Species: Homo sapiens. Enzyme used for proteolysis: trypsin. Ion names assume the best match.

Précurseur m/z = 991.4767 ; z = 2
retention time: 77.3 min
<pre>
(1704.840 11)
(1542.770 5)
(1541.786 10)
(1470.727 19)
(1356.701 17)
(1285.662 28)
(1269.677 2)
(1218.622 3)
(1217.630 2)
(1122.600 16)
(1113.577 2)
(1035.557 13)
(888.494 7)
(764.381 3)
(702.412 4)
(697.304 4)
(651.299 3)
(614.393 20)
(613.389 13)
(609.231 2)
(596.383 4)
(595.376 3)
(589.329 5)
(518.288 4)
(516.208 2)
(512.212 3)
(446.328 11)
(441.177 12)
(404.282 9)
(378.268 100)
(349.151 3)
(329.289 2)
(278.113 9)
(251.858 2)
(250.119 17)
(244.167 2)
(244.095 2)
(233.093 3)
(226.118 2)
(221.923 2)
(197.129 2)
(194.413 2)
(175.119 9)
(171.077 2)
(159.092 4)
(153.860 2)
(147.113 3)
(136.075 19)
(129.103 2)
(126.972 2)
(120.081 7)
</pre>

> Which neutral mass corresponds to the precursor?
With 1.00728 as the proton mass, (m/z − 1.00728) × 2 = 1980.939 Da.

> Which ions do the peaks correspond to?
| m/z | ion |
|---|---|
| 120.08 | imm F |
| 136.08 | imm Y |
| 159.09 | imm W |
| 175.12 | y1 |
| 250.12 | a2 |
| 278.11 | b2 |
| 349.15 | int. YAN |
| 441.18 | b3 |
| 512.21 | b4 |
| 518.29 | y4 |
| 589.33 | y5 |
| 609.23 | b5-NH3 |
| 697.30 | b6 |
| 702.41 | y6 |
| 888.49 | y7 |
| 1035.56 | y8 |
| 1122.60 | y9 |
| 1285.66 | y10 |
| 1356.70 | y11 |
| 1470.73 | y12 |
| 1541.79 | y13 |
| 1704.84 | y14 |

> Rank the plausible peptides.
NYYANAYSFWLATIER
Confidence: 99%
Runners-up: none in contention

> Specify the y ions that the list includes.
y1, y4, y5, y6, y7, y8, y9, y10, y11, y12, y13 and y14.

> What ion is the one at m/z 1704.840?
m/z: 1704.840 | Ion: y14 | Description: the last 14 residues (YANAYSFWLATIER), charge 1+

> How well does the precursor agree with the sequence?
m/z calculated: 991.4758. Resulting error: +0.9 ppm.

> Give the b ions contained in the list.
b2, b3, b4 and b6.